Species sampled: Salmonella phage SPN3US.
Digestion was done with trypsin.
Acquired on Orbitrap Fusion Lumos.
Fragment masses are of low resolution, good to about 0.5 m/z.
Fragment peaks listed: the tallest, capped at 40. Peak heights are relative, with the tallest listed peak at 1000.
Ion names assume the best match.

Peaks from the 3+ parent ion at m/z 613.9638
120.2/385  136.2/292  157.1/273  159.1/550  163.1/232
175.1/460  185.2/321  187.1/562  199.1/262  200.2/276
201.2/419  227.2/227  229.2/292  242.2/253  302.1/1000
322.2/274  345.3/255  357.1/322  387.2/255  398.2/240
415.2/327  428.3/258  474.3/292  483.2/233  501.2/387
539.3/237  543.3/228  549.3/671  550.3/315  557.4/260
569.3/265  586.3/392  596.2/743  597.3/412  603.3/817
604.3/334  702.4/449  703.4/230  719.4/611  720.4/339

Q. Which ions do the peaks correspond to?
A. 175.1 -> y1 +R; 322.2 -> y2 +F; 549.3 -> y4 +NL; 719.4 -> y6 +GI; 557.4 -> y9^2+ +C(+57.02)SM(+15.99); 187.1 -> b2 +DA; 302.1 -> b3 +D; 415.2 -> b4 +L; 543.3 -> b5 +Q; 157.1 -> y1-H2O; 596.2 -> b6-H2O; 159.1 -> a2; 387.2 -> a4; 120.2 -> imm F; 550.3 -> y4 isotope; 720.4 -> y6 isotope

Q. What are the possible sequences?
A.
* DADLQAIC(+57.02)SM(+15.99)GINLFR (confidence 0.99)

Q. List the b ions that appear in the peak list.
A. b2, b3, b4 and b5.

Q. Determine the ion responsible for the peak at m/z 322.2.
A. m/z 322.2 is labelled y2, which refers to the last 2 residues (FR), charge 1+.

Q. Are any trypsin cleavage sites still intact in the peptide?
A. No missed sites.

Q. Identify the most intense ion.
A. The ion b3 accounts for m/z 302.1: the first 3 residues (DAD), charge 1+.